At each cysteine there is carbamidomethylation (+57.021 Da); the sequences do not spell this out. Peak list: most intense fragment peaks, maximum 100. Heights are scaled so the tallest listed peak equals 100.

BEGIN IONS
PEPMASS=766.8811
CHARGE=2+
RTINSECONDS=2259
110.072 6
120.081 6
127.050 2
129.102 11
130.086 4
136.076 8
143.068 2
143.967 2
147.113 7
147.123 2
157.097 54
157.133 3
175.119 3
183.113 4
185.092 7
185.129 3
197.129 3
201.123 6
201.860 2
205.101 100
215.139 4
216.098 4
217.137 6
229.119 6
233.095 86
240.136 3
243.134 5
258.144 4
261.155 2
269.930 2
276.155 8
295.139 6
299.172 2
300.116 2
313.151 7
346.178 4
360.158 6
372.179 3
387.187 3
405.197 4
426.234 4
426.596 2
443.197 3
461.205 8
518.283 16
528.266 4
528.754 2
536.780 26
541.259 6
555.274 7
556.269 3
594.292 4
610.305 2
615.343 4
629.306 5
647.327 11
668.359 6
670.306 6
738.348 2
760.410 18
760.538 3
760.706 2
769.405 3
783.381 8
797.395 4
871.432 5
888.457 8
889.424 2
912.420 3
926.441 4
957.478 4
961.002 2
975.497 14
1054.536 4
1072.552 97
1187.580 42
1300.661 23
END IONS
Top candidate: TMIDPSQLELEEK
Estimated confidence: 0.99
Molecular formula: C65H109N15O25S
Monoisotopic mass: 1531.7440 Da
Error: +2.4 ppm
Bonds covered: 11 of 12
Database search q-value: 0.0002
Protein: Small ribosomal subunit protein uS5 (rpsE, B0MGV4)
Position in protein: 4-16
Species: Anaerostipes caccae
Peak labels:
129.10 → y1-H2O
130.09 → y1-NH3
147.11 → y1
157.10 → int(PS-CO)
185.09 → int(PS)
201.12 → int(ID-CO)
205.10 → a2
215.14 → int(LE-CO)
216.10 → int(SQ)
229.12 → int(ID)
233.10 → b2
243.13 → int(LE)
258.14 → y2-H2O
276.16 → y2
295.14 → int(PSQ-H2O)
313.15 → int(PSQ)
346.18 → b3
360.16 → int(MID)
372.18 → int(ELE)
387.19 → y3-H2O
405.20 → y3
426.23 → int(PSQL)
443.20 → b4-H2O
461.21 → b4
518.28 → y4
528.27 → y9-NH3^2+
536.78 → y9^2+
555.27 → int(PSQLE)
594.29 → y10^2+
629.31 → y5-H2O
647.33 → y5
668.36 → int(PSQLEL)
760.41 → y6
871.43 → y7-NH3
888.46 → y7
957.48 → y8-H2O
975.50 → y8
1054.54 → y9-H2O
1072.55 → y9
1187.58 → y10
1300.66 → y11

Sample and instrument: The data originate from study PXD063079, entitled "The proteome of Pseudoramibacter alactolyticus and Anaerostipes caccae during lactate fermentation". Species listed for the study: Anaerostipes caccae and Pseudoramibacter alactolyticus. Conditions of this sample: material: cells; time: mid-exponential phase. Digestion protease: trypsin. Instrument: Q Exactive (fragmentation by HCD).